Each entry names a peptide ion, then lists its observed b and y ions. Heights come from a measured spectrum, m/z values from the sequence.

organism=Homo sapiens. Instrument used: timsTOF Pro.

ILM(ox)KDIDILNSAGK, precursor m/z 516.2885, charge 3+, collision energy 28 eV
204.134/460 y2
351.711/648 y7 2+
362.203/793 y4
374.211/375 b3
423.225/285 b7 2+
476.246/557 y5
587.327/497 y11 2+
589.330/533 y6
617.333/357 b5
660.845/642 y12 2+
702.414/999 y7
717.387/466 y13 2+
817.441/575 y8
845.444/605 b7
930.525/327 y9
958.528/472 b8
1045.552/357 y10
1173.647/157 y11

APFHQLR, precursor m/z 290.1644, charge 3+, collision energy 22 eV
277.164/999 y4 2+
288.203/536 y2
316.166/235 b3
350.698/735 y5 2+
399.224/345 y6 2+
416.262/955 y3
553.320/632 y4
700.389/771 y5

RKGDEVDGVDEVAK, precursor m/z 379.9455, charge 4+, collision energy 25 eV
293.651/822 b5 2+
317.218/868 y3
342.225/323 b3
400.698/999 b7 2+
446.261/653 y4
457.252/676 b4
536.257/907 b10 2+
561.288/676 y5
586.294/561 b5
685.363/738 b6
800.390/592 b7
857.411/323 b8
1071.506/392 b10

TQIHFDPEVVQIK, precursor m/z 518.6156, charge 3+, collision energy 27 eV
343.198/742 b3
371.680/734 b6 2+
388.255/416 y3
406.747/893 y7 2+
480.257/663 b4
487.324/442 y4
586.392/999 y5
627.325/637 b5
662.867/911 y11 2+
715.435/645 y6
726.896/937 y12 2+
742.352/592 b6
812.488/477 y7
839.405/239 b7
927.515/424 y8
968.447/433 b8
1074.583/186 y9
1166.584/195 b10

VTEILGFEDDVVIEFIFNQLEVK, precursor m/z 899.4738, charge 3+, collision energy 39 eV
246.181/343 y2
330.166/533 b3
375.224/405 y3
443.250/552 b4
488.308/545 y4
495.785/447 y8 2+
556.334/809 b5
613.356/496 b6
616.366/337 y5
633.840/999 y10 2+
730.409/595 y6
760.424/264 b7
877.478/944 y7
889.467/454 b8
990.562/588 y8
1004.494/319 b9
1119.521/656 b10
1137.630/239 y9
1184.128/631 y20 2+
1218.589/613 b11
1266.673/343 y10
1317.657/331 b12
1379.757/325 y11
1478.825/313 y12
1559.784/178 b14

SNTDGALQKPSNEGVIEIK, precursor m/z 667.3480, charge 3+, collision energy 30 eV
202.082/819 b2
260.197/81 y2
303.130/936 b3
389.239/594 y3
418.157/864 b4
502.324/540 y4
543.295/747 y10 2+
607.343/216 y11 2+
658.413/585 y6
671.372/504 y12 2+
727.914/999 y13 2+
763.433/945 y14 2+
787.456/648 y7
791.944/765 y15 2+
849.457/882 y16 2+
899.981/846 y17 2+
901.499/468 y8
915.453/81 b9
1085.584/360 y10
1213.679/567 y11

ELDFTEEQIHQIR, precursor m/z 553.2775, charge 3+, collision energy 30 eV
288.203/477 y2
416.262/755 y3
462.257/560 y7 2+
505.229/405 b4
526.778/599 y8 2+
553.320/999 y4
577.302/539 y9 2+
606.277/350 b5
650.836/383 y10 2+
666.405/533 y5
708.349/649 y11 2+
735.320/422 b6
764.891/411 y12 2+
794.463/439 y6
923.506/333 y7
1052.548/400 y8
1153.596/294 y9

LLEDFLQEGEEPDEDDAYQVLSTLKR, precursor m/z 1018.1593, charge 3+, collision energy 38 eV
227.175/551 b2
303.214/482 y2
356.218/489 b3
416.298/510 y3
471.245/455 b4
517.346/661 y4
589.848/455 y10 2+
604.378/627 y5
618.313/999 b5
704.875/441 y12 2+
717.462/289 y6
731.397/572 b6
769.396/799 y13 2+
816.530/531 y7
859.456/331 b7
875.436/482 y15 2+
939.958/544 y16 2+
944.589/365 y8
988.499/138 b8
1004.479/427 y17 2+
1032.990/544 y18 2+
1045.520/358 b9
1097.511/448 y19 2+
1107.652/482 y9
1161.540/365 y20 2+
1174.563/262 b10
1178.689/69 y10
1218.082/538 y21 2+
1303.605/227 b11
1349.130/62 y23 2+
1413.651/248 y24 2+

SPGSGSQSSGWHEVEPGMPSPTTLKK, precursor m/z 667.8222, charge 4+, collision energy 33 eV
242.114/508 b3
275.208/705 y2
329.146/446 b4
344.224/553 y6 2+
386.167/593 b5
388.292/248 y3
436.266/920 y8 2+
489.340/502 y4
578.244/502 b12 2+
578.823/886 y11 2+
590.387/610 y5
601.258/593 b7
642.766/390 b13 2+
687.440/999 y6
688.290/378 b8
692.300/446 b14 2+
756.821/271 b15 2+
774.472/581 y7
775.322/581 b9
832.343/418 b10
833.858/598 b17 2+
871.525/739 y8
899.378/451 b18 2+
1018.422/474 b11
1155.481/531 b12

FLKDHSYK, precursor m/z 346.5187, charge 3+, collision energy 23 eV
310.176/83 y2
397.208/826 y3
445.740/826 y7 2+
534.267/388 y4
641.341/999 b5
649.294/471 y5
728.373/578 b6
777.389/429 y6

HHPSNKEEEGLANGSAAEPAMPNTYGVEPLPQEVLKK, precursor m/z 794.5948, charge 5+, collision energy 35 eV
275.125/838 b2
388.292/577 y3
421.261/638 y7 2+
480.220/69 b8 2+
526.329/860 y9 2+
573.252/822 b10 2+
573.253/154 b5
590.850/530 y10 2+
629.794/999 b11 2+
640.385/868 y11 2+
665.313/630 b12 2+
701.348/392 b6
722.334/453 b13 2+
750.845/645 b14 2+
794.361/446 b15 2+
800.951/776 y14 2+
829.880/738 b16 2+
830.390/546 b7
841.514/607 y7
857.972/223 y15 2+
865.398/592 b17 2+
906.499/899 y16 2+
929.919/492 b18 2+
954.598/423 y8
972.019/469 y17 2+
1007.538/546 y18 2+
1013.964/446 b20 2+
1051.651/169 y9
1056.064/630 y19 2+
1079.484/300 b21 2+
1145.497/223 b10
1336.783/369 y12

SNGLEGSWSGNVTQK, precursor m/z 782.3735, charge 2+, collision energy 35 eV
372.188/999 b4
376.219/773 y3
501.230/773 b5
733.384/306 y7
831.363/328 b8
919.463/153 y8
1063.517/292 y10
1192.559/299 y11

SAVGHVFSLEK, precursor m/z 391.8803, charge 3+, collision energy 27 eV
389.239/688 y3
458.748/905 y8 2+
476.271/999 y4
623.340/424 y5
698.362/254 b7
722.408/500 y6
785.394/698 b8
898.478/603 b9
916.489/735 y8